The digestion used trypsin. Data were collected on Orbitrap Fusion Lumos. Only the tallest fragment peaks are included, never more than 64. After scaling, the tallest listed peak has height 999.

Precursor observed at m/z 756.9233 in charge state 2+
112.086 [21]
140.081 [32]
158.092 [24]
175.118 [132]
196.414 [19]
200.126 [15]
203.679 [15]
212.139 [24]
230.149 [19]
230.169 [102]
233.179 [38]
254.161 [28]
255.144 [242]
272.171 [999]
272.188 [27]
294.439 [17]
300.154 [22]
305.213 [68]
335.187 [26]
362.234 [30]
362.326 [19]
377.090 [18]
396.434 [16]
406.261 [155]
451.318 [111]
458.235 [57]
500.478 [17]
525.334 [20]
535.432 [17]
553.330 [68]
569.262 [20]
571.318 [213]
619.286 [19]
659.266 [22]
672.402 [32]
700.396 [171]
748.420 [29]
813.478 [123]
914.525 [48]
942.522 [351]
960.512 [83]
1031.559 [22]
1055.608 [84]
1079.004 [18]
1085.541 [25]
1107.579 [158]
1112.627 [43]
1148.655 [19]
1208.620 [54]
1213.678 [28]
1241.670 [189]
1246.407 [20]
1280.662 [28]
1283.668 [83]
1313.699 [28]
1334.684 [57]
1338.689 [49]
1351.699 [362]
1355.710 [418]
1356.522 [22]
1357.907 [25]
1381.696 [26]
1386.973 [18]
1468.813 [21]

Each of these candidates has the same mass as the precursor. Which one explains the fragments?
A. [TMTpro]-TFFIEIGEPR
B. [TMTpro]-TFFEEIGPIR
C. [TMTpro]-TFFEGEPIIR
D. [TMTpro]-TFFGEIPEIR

Candidate A: [TMTpro]-TFFIEIGEPR.

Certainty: 99%
Peak labels: 175.118 (y1), 272.171 (y2), 458.235 (y4), 571.318 (y5), 960.512 (y8), 1107.579 (y9), 406.261 (b1), 553.330 (b2), 700.396 (b3), 813.478 (b4), 942.522 (b5), 1055.608 (b6), 1112.627 (b7), 1241.670 (b8), 158.092 (y1-NH3), 254.161 (y2-H2O), 255.144 (y2-NH3), 525.334 (a2), 672.402 (a3), 914.525 (a5), 1213.678 (a8), 300.154 (int. EIG), 112.086 (R-NH3 immonium), 305.213 (intact tag)